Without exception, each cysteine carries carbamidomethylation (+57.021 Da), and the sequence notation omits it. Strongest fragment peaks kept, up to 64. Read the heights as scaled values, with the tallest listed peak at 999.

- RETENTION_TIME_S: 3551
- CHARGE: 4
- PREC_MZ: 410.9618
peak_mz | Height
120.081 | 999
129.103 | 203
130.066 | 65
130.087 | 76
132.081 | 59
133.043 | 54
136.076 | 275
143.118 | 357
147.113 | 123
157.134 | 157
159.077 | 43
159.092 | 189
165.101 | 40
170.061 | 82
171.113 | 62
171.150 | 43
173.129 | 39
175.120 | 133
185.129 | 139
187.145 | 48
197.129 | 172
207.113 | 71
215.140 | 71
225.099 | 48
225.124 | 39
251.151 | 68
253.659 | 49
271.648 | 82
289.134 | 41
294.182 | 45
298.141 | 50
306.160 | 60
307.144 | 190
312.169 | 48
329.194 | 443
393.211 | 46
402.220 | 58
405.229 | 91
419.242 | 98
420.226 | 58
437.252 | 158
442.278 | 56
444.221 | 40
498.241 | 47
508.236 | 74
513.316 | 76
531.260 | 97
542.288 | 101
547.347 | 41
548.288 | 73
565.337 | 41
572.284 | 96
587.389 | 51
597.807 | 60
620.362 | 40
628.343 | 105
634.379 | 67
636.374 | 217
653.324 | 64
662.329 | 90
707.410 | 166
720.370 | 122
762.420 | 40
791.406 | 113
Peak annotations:
imm F	120.081
y_1-H2O	129.103
y_2	307.144
y_1	147.113
y_4-NH3	531.260
y_11²⁺	662.329
y_1-NH3	130.087
y_4	548.288
y_11-H2O²⁺	653.324
y_10²⁺	597.807
y_3	420.226
y_3-H2O	402.220
imm C(cam)	133.043
y_2-H2O	289.134
y_6	762.420
Likeliest peptide: FGLESHAHTIQICK [0.99]
PTMs: only the fixed ones | Formula: C72H113N21O21S | Precursor mass error: +2.5 ppm | Cleavages seen: 7 of 13 | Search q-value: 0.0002 | From protein: ATP-binding cassette sub-family F member 1 (ABCF1, Q8NE71) | Protein positions: 729-742 | Protein's organism: Homo sapiens | Precursor neutral mass: 1639.818 Da | Residues whose order the peaks leave open: F1-L3, S5-H8, T9-I10

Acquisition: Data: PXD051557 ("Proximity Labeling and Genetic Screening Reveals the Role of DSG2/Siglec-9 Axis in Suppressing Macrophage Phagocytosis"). This sample is of Homo sapiens origin. Sample conditions: strain: A375 melanoma cell line; material: cells; extract: streptavidin enrichment of biotinylated proteins. The proteins had been digested by trypsin. Precursors were fragmented using HCD; instrument: Q Exactive.